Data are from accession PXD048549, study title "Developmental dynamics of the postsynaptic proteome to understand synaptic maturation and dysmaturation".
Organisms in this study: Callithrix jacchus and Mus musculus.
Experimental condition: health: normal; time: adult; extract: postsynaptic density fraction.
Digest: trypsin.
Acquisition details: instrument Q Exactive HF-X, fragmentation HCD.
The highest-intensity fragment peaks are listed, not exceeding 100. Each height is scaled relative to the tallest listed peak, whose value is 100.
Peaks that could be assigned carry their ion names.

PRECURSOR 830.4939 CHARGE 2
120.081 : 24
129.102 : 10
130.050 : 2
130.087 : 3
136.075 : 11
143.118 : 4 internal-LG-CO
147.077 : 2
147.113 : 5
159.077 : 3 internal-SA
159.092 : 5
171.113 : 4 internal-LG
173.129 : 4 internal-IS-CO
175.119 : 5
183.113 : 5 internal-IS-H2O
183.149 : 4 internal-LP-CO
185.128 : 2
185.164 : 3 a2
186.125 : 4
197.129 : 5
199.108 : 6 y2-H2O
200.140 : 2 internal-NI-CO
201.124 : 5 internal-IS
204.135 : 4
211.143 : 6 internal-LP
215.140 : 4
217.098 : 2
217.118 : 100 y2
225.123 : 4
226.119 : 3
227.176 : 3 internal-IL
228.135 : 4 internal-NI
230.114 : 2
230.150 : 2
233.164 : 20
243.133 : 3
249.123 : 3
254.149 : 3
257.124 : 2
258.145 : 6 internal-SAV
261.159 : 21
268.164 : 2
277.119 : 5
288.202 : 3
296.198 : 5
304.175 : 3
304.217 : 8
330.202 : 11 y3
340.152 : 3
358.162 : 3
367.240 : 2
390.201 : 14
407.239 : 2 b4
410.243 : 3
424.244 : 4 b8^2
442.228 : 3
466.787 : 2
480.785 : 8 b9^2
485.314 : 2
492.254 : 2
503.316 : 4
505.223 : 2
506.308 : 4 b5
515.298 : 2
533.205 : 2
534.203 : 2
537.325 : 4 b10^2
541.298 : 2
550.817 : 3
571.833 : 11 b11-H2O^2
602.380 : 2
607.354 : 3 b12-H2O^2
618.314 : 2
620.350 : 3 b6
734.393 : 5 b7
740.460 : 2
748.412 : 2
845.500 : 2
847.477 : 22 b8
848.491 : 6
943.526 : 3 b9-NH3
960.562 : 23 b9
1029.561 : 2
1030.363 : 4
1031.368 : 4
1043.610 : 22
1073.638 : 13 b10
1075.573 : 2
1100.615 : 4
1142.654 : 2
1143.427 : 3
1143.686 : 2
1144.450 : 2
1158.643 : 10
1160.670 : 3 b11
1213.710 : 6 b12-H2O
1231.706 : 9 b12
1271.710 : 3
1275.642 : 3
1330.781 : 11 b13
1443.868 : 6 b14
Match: VLGHVNNILISAVLPT - 0.99
Monoisotopic mass: 1658.9719 Da
Mass error: +0.8 ppm
Share of listed intensity explained: 50%
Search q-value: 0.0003
Peptide ends: one end was not made by the enzyme